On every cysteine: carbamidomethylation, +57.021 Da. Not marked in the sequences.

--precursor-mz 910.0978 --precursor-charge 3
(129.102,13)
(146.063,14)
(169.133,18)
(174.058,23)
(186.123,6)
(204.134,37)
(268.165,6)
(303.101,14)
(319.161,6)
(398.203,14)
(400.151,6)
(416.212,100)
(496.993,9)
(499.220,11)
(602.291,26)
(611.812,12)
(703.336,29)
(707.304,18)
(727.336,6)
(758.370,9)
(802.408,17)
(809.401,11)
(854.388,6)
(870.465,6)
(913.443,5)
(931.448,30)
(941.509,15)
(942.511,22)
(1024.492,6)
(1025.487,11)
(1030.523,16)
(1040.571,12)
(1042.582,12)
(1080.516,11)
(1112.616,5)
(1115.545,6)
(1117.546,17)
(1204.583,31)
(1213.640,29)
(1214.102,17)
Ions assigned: 204.134: y2+ +GK, 319.161: y3+ +D, 416.212: y4+ +P, 602.291: y5+ +W, 703.336: y6+ +T, 802.408: y7+ +V, 931.448: y8+ +E, 1030.523: y9+ +V, 1117.546: y10+ +S, 1204.583: y11+ +S, 1115.545: y21++, 809.401: y23+++ +PV, 174.058: b1+ +[Acetyl]-M, 303.101: b2+ +E, 400.151: b3+ +P, 499.220: b4+ +V, 707.304: b6+ +AH, 854.388: b7+ +F, 1024.492: b9+ +GL, 727.336: b13++, 129.102: y1-H2O+, 186.123: y2-H2O+, 398.203: y4-H2O+, 913.443: y8-H2O+, 146.063: a1+, 268.165: int. PVA
Peptide call: [Acetyl]-MEPVAHFGLGKDEASSVEVTWPDGK [firm]
Modified residues: acetylation on the N-terminus; Chemical formula: C121H182N30O40S; Explained intensity: 72%; Source protein: Cartilage acidic protein 1 (CRTAC1, Q9NQ79); Residues: 487-511; Protein's organism: Homo sapiens; Observed mass: 2727.272 Da; Order not shown by the fragments: A5-H6, G8-L9, G10-E13, G24-K25

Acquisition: Taxon: Homo sapiens. Precursor fragmentation: HCD.